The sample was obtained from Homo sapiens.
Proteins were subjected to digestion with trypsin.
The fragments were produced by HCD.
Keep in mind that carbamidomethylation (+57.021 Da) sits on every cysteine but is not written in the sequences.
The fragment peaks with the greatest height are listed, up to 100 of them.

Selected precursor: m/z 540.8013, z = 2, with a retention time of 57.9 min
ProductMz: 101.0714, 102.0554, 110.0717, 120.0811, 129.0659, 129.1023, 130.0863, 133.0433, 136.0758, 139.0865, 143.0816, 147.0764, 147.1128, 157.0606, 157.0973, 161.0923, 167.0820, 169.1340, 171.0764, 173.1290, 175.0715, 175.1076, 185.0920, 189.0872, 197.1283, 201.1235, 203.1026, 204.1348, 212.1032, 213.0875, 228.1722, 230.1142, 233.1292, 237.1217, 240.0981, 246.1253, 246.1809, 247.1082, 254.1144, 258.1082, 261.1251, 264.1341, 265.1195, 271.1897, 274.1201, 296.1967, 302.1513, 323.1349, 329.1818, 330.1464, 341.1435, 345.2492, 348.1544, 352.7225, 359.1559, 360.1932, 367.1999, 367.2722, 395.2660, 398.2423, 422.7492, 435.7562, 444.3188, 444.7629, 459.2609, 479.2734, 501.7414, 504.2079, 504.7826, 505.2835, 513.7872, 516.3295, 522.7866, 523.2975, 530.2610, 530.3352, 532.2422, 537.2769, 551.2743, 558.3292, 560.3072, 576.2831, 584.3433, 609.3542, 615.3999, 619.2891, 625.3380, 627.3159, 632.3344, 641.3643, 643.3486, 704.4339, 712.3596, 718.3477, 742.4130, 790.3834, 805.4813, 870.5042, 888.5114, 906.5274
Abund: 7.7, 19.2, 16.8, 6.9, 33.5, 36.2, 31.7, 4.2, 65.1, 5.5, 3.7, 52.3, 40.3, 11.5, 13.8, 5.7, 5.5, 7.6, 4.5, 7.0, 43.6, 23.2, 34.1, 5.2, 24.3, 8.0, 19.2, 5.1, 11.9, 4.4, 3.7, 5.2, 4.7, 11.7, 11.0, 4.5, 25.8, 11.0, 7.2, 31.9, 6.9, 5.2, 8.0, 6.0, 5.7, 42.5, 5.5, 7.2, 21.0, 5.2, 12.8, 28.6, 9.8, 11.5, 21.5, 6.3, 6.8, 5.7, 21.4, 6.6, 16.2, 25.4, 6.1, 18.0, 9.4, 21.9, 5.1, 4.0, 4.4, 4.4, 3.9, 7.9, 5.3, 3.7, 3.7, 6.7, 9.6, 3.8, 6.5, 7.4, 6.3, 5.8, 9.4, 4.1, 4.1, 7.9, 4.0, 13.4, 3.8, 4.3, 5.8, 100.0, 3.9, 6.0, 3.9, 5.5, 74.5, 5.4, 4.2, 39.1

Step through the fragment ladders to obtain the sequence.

Precursor record: m/z 540.8013 | charge 2+ | neutral mass 1079.588 Da.

The y-ion series, read from the C-terminus, with a start of 19.018 (water plus a proton):
y1 147.1128: +128.0950 = K
y2 246.1809: +99.0681 = V
y3 345.2492: +99.0683 = V
y4 444.3188: +99.0696 = V
y6 704.4339: +260.1151 = possibly L/I + M(+15.99), or P + Y
y7 805.4813: +101.0474 = T
y8 906.5274: +101.0461 = T
Gap from the last y ion to MH+: 174.07 = a gap consistent with S + S

These steps get as far as <gap 174.07>TT<gap 260.1151>VVVK, leaving the gaps open.

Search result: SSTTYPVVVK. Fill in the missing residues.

SS weighs 174.064, for the gap of 174.07.
YP weighs 260.116, for the gap of 260.1151.
Calculated mass 1079.586 Da; observed 1079.588 Da.

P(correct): 0.99
Peak assignments:
y6 704.4339
y7 805.4813
imm(Y) 136.0758
a2 147.0764
b2 175.0715
int(PVV) 296.1967
y1 147.1128
y8 906.5274
y1-18 129.1023
int(TT-18) 185.0920
b3-18 258.1082
y1-17 130.0863
y3 345.2492
y2 246.1809
int(PV) 197.1283
int(TT-28) 175.1076
b4-18 359.1559
int(PVVV) 395.2660
int(TT) 203.1026
y8-18^2 444.7629
int(TY-28) 237.1217
b2-18 157.0606
y6^2 352.7225
int(TY-18) 247.1082
int(YPVV) 459.2609
int(TY) 265.1195
int(PV-28) 169.1340
int(YP) 261.1251
int(YPV) 360.1932
y4 444.3188
y5^2 271.1897
b7-18 718.3477
int(ST-28) 161.0923
int(ST) 189.0872
int(YP-28) 233.1292
int(ST-18) 171.0764
y8-18 888.5114
y2-18 228.1722